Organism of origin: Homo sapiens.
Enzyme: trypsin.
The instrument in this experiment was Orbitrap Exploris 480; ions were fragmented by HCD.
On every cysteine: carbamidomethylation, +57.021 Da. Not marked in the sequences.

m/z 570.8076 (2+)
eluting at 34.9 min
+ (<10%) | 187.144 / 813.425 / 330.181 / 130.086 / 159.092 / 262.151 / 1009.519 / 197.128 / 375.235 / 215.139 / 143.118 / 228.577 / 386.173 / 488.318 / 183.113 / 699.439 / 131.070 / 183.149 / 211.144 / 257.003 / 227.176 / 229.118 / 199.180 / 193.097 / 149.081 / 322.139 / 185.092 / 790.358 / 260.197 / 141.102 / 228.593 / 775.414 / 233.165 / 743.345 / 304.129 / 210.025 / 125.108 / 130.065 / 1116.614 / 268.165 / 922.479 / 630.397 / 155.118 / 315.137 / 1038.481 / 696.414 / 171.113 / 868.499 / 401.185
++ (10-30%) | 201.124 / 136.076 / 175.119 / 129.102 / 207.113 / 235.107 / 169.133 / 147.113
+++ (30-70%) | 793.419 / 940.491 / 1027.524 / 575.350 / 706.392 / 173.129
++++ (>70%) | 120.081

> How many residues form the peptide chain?
The peptide is 10 residues long.

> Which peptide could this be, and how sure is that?
LSFSMSLLSR
Posterior probability: 99%

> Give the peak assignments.
F immonium 120.081; a2 173.129; y1 175.119; b2-H2O 183.113; internal LL-CO 199.180; b2 201.124; internal SF-CO 207.113; internal LL 227.176; internal SF 235.107; y2 262.151; internal SFS-H2O 304.129; internal SFS 322.139; b3-H2O 330.181; y3 375.235; y4 488.318; y5 575.350; y6 706.392; y7-H2O 775.414; y7 793.419; y8-H2O 922.479; y8 940.491; y9-H2O 1009.519; y9 1027.524